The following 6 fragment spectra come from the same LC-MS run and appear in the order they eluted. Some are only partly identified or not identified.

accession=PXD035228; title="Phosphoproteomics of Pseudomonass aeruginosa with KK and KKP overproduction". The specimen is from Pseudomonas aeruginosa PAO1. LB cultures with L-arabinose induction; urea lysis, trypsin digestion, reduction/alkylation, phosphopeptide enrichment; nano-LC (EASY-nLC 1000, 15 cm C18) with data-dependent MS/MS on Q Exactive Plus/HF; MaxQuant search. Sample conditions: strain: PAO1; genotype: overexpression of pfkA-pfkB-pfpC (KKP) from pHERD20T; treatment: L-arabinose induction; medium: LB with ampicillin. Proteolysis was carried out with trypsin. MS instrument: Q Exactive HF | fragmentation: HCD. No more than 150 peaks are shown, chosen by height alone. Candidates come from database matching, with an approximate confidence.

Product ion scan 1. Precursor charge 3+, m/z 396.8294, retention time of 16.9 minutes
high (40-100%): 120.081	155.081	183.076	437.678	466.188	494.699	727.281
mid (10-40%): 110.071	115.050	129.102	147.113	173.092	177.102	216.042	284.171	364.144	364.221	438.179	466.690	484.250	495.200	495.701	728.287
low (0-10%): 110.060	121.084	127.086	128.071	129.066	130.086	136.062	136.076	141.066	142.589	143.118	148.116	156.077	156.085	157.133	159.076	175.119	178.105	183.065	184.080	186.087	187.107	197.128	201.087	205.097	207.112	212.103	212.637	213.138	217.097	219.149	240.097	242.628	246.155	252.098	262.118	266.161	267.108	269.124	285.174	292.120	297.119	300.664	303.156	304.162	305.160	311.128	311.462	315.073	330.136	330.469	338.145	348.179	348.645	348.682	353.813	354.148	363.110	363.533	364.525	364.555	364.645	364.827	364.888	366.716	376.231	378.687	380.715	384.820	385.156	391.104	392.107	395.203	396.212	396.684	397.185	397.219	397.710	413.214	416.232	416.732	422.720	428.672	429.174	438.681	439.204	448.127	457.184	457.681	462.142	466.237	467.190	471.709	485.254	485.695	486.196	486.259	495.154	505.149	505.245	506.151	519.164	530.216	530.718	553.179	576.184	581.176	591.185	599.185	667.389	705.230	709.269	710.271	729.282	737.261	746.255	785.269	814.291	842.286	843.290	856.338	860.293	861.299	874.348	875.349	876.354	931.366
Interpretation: EAGGFY[Phospho]AEHK (99%)
Molecular formula: C50H70N13O19P
Calculated mass: 1187.4649 Da
Fragment matches:
120.08,immonium F
494.70,y8^2
183.08,b2-18
437.68,y6^2
727.28,y5
466.19,y7^2
495.20,y8^2 M+1
484.25,y4
438.18,y6^2 M+1
147.11,y1
466.69,y7^2 M+1
284.17,y2
177.10,GF-28 internal
129.10,y1-18
364.14,y5^2
728.29,y5 M+1
216.04,immonium Y(ph)
110.07,immonium H
173.09,a2
495.70,y8^2 M+2
115.05,GG internal
311.13,y7^3
130.09,y1-17
428.67,y6-18^2
874.35,y6
709.27,y5-18
262.12,GGF internal
391.10,FY[Phospho] internal
121.08,immonium F M+1
505.15,GGFY[Phospho] internal
266.16,y2-18
413.21,y3
330.14,y8^3
129.07,AG internal
311.46,y7^3 M+1
395.20,y3-18
530.22,y9^2
438.68,y6^2 M+2
485.25,y4 M+1
429.17,y6-18^2 M+1
184.08,b2-18 M+1
205.10,GF internal
136.08,immonium Y
467.19,y7^2 M+2
485.70,y8-18^2
353.81,y9^3
330.47,y8^3 M+1
581.18,Y[Phospho]AEH internal
448.13,GFY[Phospho] internal
466.24,y4-18
457.18,y7-18^2
875.35,y6 M+1
338.15,AEH internal
201.09,b2
486.20,y8-18^2 M+1
297.12,b4-18
710.27,y5-18 M+1
530.72,y9^2 M+1
363.11,FY[Phospho]-28 internal
591.19,FY[Phospho]AE internal
267.11,EH internal
240.10,b3-18
285.17,y2 M+1
506.15,GGFY[Phospho] internal M+1
178.11,GF-28 internal M+1
931.37,y7
354.15,y9^3 M+1
705.23,b6
186.09,AGG internal
856.34,y6-18
392.11,FY[Phospho] internal M+1
207.11,y3^2
315.07,Y[Phospho]A internal
142.59,y2^2
242.63,y4^2
462.14,FY[Phospho]A internal
876.35,y6 M+2
486.26,y4 M+2
519.16,GFY[Phospho]A internal
148.12,y1 M+1

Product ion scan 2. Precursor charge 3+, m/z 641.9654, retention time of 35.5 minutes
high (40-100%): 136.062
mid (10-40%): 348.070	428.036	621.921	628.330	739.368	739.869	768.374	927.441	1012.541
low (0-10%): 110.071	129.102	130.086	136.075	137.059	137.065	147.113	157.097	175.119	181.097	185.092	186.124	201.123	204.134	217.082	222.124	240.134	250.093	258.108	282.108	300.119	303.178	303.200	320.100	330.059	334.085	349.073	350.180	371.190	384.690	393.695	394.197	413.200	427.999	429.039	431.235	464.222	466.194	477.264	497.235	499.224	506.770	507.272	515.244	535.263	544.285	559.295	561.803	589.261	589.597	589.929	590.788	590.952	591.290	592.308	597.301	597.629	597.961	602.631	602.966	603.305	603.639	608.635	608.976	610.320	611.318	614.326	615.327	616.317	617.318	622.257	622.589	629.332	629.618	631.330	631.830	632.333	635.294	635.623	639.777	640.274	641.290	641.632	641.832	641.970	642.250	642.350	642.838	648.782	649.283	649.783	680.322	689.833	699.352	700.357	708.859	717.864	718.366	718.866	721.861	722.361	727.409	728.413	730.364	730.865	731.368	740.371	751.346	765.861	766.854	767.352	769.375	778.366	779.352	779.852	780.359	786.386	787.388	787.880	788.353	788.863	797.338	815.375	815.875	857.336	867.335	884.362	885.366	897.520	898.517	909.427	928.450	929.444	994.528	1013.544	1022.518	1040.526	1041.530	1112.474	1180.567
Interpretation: EKGEALPSDLST[Phospho]GQQQR (98%)
Molecular formula: C75H127N24O33P
Calculated mass: 1922.8735 Da
Fragment matches:
927.44,b9
628.33,b6
699.35,y6-98
610.32,b6-18
648.78,y11^2
616.32,y5
786.39,y7-98
431.24,y3
300.12,PSD internal
641.97,parent^3
884.36,y7
393.70,y7-98^2
175.12,y1
928.45,b9 M+1
649.28,y11^2 M+1
350.18,y6-98^2
413.20,LPSD internal
1040.53,b10
787.39,y7-98 M+1
240.13,b2-18
303.18,y2
258.11,GEA internal
464.22,b9^2
629.33,b6 M+1
700.36,y6-98 M+1
617.32,y5 M+1
559.30,y4
282.11,PSD-18 internal
515.24,b5
1041.53,b10 M+1
885.37,y7 M+1
640.27,y11-17^2
639.78,y11-18^2
909.43,b9-18
497.24,b5-18
797.34,y6
499.22,y8^2
1022.52,b10-18
394.20,y7-98^2 M+1
371.19,GEAL internal
867.34,y7-17
1112.47,y9
649.78,y11^2 M+2

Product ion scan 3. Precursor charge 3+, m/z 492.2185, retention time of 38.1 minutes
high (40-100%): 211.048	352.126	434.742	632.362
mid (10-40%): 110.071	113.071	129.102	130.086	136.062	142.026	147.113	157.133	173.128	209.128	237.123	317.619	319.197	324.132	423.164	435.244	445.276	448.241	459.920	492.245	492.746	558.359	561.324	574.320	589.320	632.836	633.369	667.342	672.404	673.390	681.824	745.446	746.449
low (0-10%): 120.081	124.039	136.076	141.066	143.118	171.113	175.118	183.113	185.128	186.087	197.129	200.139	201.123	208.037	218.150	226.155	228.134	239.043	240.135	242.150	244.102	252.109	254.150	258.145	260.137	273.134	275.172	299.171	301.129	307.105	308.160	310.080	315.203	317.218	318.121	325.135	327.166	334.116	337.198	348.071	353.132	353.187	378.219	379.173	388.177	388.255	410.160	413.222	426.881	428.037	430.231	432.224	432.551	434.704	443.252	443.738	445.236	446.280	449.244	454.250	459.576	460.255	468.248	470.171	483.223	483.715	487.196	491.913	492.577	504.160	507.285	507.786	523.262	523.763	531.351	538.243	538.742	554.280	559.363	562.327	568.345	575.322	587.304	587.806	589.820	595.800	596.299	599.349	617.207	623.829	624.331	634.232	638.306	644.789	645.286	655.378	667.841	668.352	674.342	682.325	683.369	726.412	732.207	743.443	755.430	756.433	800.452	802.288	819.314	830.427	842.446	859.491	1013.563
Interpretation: QQM[Oxidation]T[Phospho]M[Oxidation]ANIGAGLK (90%)
Molecular formula: C56H100N17O23PS2
Calculated mass: 1473.6357 Da
Fragment matches:
445.28,y5
147.11,y1
129.10,y1-18
558.36,y6
672.40,y7
130.09,y1-17
388.26,y4
487.20,b4-98
317.22,y3
446.28,y5 M+1
726.41,y8-17
634.23,b5-98
743.44,y8
655.38,y7-17
819.31,b7-98
559.36,y6 M+1
732.21,b5

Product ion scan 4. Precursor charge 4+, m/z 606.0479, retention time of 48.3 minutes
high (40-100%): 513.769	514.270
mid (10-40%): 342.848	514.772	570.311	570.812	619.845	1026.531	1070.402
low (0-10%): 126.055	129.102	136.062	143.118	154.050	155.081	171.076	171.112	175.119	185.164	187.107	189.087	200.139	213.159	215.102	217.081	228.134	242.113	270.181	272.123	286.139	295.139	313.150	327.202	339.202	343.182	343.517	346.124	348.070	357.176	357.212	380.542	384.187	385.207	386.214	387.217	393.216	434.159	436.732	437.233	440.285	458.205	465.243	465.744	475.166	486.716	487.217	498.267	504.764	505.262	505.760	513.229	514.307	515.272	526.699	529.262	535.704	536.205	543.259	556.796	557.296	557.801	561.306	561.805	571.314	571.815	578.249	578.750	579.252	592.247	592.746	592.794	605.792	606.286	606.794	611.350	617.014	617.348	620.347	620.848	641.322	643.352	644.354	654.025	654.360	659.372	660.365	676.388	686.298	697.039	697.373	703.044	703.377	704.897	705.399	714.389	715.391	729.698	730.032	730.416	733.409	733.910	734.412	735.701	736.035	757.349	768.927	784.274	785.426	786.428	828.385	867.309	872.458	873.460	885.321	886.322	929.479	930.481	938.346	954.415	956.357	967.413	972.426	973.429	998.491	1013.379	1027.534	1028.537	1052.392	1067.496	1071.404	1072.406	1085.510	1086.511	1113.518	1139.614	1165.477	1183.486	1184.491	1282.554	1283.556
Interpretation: SEEET[Phospho]KTAGGIVLPGSAAEKPNR (95%)
Molecular formula: C98H166N29O40P
Calculated mass: 2420.1584 Da
Fragment matches:
513.77,y10^2
514.27,y10^2 M+1
570.31,y11^2
1026.53,y10
514.77,y10^2 M+2
570.81,y11^2 M+1
619.85,y12^2
1070.40,b10
342.85,y10^3
189.09,a2
217.08,b2
185.16,IV-28 internal
620.35,y12^2 M+1
1027.53,y10 M+1
1183.49,b11
1071.40,b10 M+1
465.24,y9^2
972.43,b10-98
343.18,y10^3 M+1
929.48,y9
386.21,y3
571.31,y11^2 M+2
213.16,IV internal
714.39,y6
486.72,b10-98^2
1085.51,b11-98
143.12,GI-28 internal
733.41,y15^2
272.12,AAE internal
643.35,y5
504.76,y10-18^2
620.85,y12^2 M+2
514.31,y4
327.20,GGIV internal
515.27,y10^2 M+3
436.73,y8^2
505.26,y10-18^2 M+1
785.43,y7
535.70,b10^2
733.91,y15^2 M+1
1184.49,b11 M+1
930.48,y9 M+1
872.46,y8
1028.54,y10 M+2
1282.55,b12
592.25,b11^2
885.32,b7
973.43,b10-98 M+1
465.74,y9^2 M+1
155.08,PG internal
242.11,PGS internal
1086.51,b11-98 M+1
228.13,GGI internal
380.54,y11^3
487.22,b10-98^2 M+1
270.18,GIV internal
543.26,b11-98^2
1072.41,b10 M+2
956.36,b8
313.15,PGSA internal
1052.39,b10-18
715.39,y6 M+1
513.23,PGSAAE internal
346.12,b3
175.12,y1
171.11,GI internal
434.16,b7-18^2
343.52,y10^3 M+2
867.31,b7-18
704.90,y14^2
1013.38,b9
1139.61,y11
784.27,b6
676.39,y13^2
561.31,y11-18^2
1283.56,b12 M+1
536.21,b10^2 M+1
458.21,b9-98^2
686.30,b6-98
384.19,PGSAA internal
437.23,y8^2 M+1
526.70,b10-18^2
571.82,y11^2 M+3
705.40,y14^2 M+1
786.43,y7 M+1
938.35,b8-18
736.04,y21^3 M+1
644.35,y5 M+1
1165.48,b11-18
475.17,b4
735.70,y21^3
592.75,b11^2 M+1
734.41,y15^2 M+2
592.79,b12-98^2
873.46,y8 M+1
505.76,y10-18^2 M+2
387.22,y3 M+1
393.22,y7^2
561.81,y11-18^2 M+1
886.32,b7 M+1
768.93,y16^2

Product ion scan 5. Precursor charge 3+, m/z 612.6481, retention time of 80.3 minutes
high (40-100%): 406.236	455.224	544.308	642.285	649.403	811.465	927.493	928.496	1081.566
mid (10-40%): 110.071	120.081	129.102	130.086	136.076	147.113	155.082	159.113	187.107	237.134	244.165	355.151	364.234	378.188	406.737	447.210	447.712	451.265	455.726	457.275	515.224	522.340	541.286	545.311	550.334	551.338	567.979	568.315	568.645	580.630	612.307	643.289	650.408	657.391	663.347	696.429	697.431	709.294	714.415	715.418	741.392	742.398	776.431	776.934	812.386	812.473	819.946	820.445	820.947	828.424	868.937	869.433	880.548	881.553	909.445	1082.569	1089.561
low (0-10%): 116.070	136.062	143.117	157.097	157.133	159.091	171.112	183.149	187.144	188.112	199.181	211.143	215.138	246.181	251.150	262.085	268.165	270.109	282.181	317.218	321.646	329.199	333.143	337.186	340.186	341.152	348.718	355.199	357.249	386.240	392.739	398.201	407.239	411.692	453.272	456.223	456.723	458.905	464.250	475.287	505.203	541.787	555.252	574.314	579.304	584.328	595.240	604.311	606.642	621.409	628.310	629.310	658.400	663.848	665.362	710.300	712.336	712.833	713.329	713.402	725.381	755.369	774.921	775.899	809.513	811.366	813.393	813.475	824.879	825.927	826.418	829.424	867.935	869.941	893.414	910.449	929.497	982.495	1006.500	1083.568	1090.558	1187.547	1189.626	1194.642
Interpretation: VSLLHVYDPGLSAS[Phospho]AVK (98%)
Molecular formula: C80H131N20O27P
Calculated mass: 1834.9230 Da
Fragment matches:
927.49,b8
406.24,y9-98^2
544.31,y6-98
642.29,y6
1081.57,b10
455.22,y9^2
811.47,y9-98
649.40,b6
928.50,b8 M+1
714.42,y8-98
1082.57,b10 M+1
550.33,b5
147.11,y1
110.07,immonium H
812.39,y8
819.95,y16-98^2
820.45,y16-98^2 M+1
657.39,y7-98
187.11,b2
406.74,y9-98^2 M+1
812.47,y9-98 M+1
909.45,y9
457.28,y5-98
515.22,HVYD internal
159.11,y3^2
545.31,y6-98 M+1
129.10,y1-18
869.43,y16^2 M+1
455.73,y9^2 M+1
136.08,immonium Y
663.35,y13-98^2
541.29,b10^2
130.09,y1-17
451.27,SLLH internal
868.94,y16^2
715.42,y8-98 M+1
551.34,b5 M+1
237.13,HV internal
643.29,y6 M+1
820.95,y16-98^2 M+2
776.93,y15-98^2 M+1
650.41,b6 M+1
155.08,PG internal
522.34,a5
1089.56,y11-98
776.43,y15-98^2
378.19,y7^2
364.23,LLH internal
464.25,b8^2
755.37,y7
910.45,y9 M+1
869.94,y16^2 M+2
929.50,b8 M+2
658.40,y7-98 M+1
407.24,y9-98^2 M+2
329.20,y7-98^2
386.24,y4-98
1083.57,b10 M+2
606.64,parent-18^3
663.85,y13-98^2 M+1
282.18,b3-18
621.41,a6
317.22,y3
712.34,y13^2
813.39,y8 M+1
251.15,LH internal
171.11,GL internal
541.79,b10^2 M+1
1194.64,b11
246.18,y2
713.33,y13^2 M+2
555.25,y5
1090.56,y11-98 M+1
268.17,PGL internal
355.20,PGLS internal
270.11,DPG internal
813.48,y9-98 M+2
712.83,y13^2 M+1
143.12,GL-28 internal
321.65,y6^2
188.11,b2 M+1

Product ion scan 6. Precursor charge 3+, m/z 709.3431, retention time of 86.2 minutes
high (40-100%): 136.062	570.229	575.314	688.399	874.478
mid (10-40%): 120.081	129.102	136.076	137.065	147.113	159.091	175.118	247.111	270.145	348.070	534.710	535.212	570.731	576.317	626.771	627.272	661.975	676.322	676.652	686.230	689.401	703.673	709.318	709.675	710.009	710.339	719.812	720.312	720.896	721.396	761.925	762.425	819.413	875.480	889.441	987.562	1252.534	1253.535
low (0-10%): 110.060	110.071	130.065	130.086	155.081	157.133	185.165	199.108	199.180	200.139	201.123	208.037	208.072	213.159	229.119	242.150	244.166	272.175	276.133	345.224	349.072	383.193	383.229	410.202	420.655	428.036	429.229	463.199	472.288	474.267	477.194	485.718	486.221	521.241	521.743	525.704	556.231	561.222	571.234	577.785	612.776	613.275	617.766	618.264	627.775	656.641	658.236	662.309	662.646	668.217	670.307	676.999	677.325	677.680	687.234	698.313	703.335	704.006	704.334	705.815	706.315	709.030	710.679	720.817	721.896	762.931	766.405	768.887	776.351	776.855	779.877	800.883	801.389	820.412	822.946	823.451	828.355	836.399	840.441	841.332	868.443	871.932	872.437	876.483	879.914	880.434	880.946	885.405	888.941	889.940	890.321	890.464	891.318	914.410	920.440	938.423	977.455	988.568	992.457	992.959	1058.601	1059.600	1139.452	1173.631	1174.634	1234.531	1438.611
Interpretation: [Acetyl]-S[Phospho]HTTHPGLDALWLTEAVR (80%); [Acetyl]-SHT[Phospho]THPGLDALWLTEAVR (15%)
Localization is not certain.
Fragment matches for the first candidate:
874.48,y7
575.31,y5
570.23,b10^2
688.40,y6
159.09,immonium W
570.73,b10^2 M+1
626.77,b11^2
875.48,y7 M+1
534.71,b9^2
1252.53,b11
720.90,y13^2
627.27,b11^2 M+1
689.40,y6 M+1
721.40,y13^2 M+1
535.21,b9^2 M+1
703.67,parent-18^3 M+1
1253.54,b11 M+1
686.23,b5
175.12,y1
576.32,y5 M+1
720.31,b12^2 M+1
987.56,y8
719.81,b12^2
704.01,parent-18^3 M+2
521.24,b10-98^2
345.22,y3
1058.60,y9
474.27,y4
703.34,parent-18^3
988.57,y8 M+1
1139.45,b10
890.46,y16^2
1173.63,y10
668.22,b5-18
571.23,b10^2 M+2
876.48,y7 M+2
561.22,b10-18^2
110.07,immonium H
627.78,b11^2 M+2
420.66,b7^2
1174.63,y10 M+1
687.23,b5 M+1
383.19,PGLD internal
721.90,y13^2 M+2
1059.60,y9 M+1
720.82,b12^2 M+2
155.08,PG internal
429.23,y7-17^2
477.19,b8^2
776.35,b13^2
1234.53,b11-18
618.26,b11-18^2 M+1
485.72,b9-98^2
704.33,parent-18^3 M+3
617.77,b11-18^2
658.24,a5
229.12,LD internal
521.74,b10-98^2 M+1
1438.61,b12
525.70,b9-18^2
486.22,b9-98^2 M+1
577.79,b11-98^2
201.12,LD-28 internal
776.86,b13^2 M+1